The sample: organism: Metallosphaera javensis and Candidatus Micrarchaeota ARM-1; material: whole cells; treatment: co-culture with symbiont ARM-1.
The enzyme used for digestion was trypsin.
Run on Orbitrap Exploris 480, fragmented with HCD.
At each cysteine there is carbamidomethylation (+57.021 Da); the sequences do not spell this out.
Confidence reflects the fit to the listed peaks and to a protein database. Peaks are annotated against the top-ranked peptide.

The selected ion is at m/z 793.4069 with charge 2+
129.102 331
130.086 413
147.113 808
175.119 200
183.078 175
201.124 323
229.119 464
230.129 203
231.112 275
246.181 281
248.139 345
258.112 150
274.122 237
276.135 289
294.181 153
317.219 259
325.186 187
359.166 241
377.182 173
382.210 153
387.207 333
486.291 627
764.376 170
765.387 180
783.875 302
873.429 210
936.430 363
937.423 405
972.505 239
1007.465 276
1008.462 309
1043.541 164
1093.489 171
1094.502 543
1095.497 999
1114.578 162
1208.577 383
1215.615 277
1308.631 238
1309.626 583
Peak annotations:
| m/z | ion |
|---|---|
| 147.113 | y1 |
| 486.291 | y4 |
| 873.429 | y8 |
| 972.505 | y9 |
| 1043.541 | y10 |
| 1114.578 | y11 |
| 1215.615 | y12 |
| 258.112 | b3 |
| 129.102 | y1-H2O |
| 130.086 | y1-NH3 |
| 183.078 | b2-H2O |
| 1308.631 | b14-H2O |
Shortlist:
#1 EAGITAAVSNADPELK (99%)
PTMs: none | Elemental formula: C67H112N18O26 | Monoisotopic mass: 1584.7995 Da | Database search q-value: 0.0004 | Precursor neutral mass: 1584.799 Da | Residues the ladder does not order: E1-G3, S9-D12, P13-L15